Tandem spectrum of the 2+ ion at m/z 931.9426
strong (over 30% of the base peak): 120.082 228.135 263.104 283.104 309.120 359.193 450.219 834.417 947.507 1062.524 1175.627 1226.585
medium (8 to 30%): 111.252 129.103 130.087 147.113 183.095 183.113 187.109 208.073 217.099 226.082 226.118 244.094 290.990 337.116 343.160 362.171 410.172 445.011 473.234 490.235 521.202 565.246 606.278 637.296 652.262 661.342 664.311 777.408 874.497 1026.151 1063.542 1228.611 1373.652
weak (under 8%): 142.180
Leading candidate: ENGADSILDLGLVDSSEK with an M+1 precursor
Estimated probability: 0.85
Alternative assignments: something else (0.15)
PTMs: none | Formula: C77H128N20O33 | Calculated monoisotopic mass: 1860.8953 Da | Source protein: E3 ubiquitin-protein ligase UBR5 (UBR5, O95071) | Neutral mass: 1861.871 Da (M+1 peak)
Explained peaks:
129.103,y_1-H2O
130.087,y_1-NH3
147.113,y_1
226.082,b_2-H2O
244.094,b_2
283.104,b_3-H2O
450.219,y_4
565.246,y_5
664.311,y_6
777.408,y_7
834.417,y_8
947.507,y_9
1062.524,y_10
1175.627,y_11
Probable co-eluting peptide: FDVQFPENNWINPDK, charge 2, m/z 931.94; its peaks: b_2 263.104, y_3 359.193, b_3 362.171, y_4 473.234, b_5 637.296, y_10 1226.585, y_11 1373.652

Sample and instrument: Organism of origin: Homo sapiens. Protein cleavage by trypsin. The technique used to fragment the peptides was HCD.